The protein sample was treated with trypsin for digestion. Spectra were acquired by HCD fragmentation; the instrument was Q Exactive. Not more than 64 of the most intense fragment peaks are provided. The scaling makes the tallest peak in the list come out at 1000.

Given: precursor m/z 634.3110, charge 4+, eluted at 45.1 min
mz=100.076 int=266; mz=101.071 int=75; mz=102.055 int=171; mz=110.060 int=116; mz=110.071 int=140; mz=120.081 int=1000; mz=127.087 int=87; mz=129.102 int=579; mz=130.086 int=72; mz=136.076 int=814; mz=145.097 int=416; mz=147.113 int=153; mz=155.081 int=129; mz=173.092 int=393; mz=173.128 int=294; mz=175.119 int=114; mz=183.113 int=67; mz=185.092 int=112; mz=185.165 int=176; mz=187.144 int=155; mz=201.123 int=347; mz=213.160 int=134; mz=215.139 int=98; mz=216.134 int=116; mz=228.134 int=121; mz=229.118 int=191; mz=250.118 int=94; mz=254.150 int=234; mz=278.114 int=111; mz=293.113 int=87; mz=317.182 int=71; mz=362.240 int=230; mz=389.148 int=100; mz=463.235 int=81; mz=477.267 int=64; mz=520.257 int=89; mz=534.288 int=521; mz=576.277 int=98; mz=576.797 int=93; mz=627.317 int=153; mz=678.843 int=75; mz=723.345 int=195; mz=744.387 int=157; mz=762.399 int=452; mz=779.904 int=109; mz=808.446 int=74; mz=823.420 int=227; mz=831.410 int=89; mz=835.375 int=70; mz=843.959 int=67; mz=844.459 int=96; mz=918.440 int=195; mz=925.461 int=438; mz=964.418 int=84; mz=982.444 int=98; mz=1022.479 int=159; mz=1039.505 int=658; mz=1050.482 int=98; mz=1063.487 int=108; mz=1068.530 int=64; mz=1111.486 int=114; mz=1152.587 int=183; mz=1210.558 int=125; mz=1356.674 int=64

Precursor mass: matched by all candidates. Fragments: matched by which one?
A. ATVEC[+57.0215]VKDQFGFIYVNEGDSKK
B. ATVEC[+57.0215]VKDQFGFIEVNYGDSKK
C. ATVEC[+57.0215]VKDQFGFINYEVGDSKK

Option C.

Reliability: 99%
Peak identities: {"101.071": "imm(Q)", "102.055": "imm(E)", "120.081": "imm(F)", "129.102": "y1-H2O", "130.086": "y1-NH3", "136.076": "imm(Y)", "145.097": "a2", "147.113": "y1", "155.081": "b2-H2O", "173.092": "b2", "173.128": "internal TV-CO", "183.113": "internal TV-H2O", "201.123": "internal TV", "216.134": "internal SK", "228.134": "internal IN", "229.118": "internal VE", "250.118": "internal NY-CO", "254.150": "b3-H2O", "278.114": "internal NY", "293.113": "internal YE", "317.182": "y6++", "362.240": "y3", "389.148": "internal VEC[+57.0215]", "463.235": "y8++", "477.267": "y4", "520.257": "y9++", "534.288": "y5", "576.797": "y10++", "678.843": "y12++", "744.387": "y7-H2O", "762.399": "y7", "925.461": "y8", "1022.479": "y9-NH3", "1039.505": "y9", "1152.587": "y10", "1356.674": "y12"}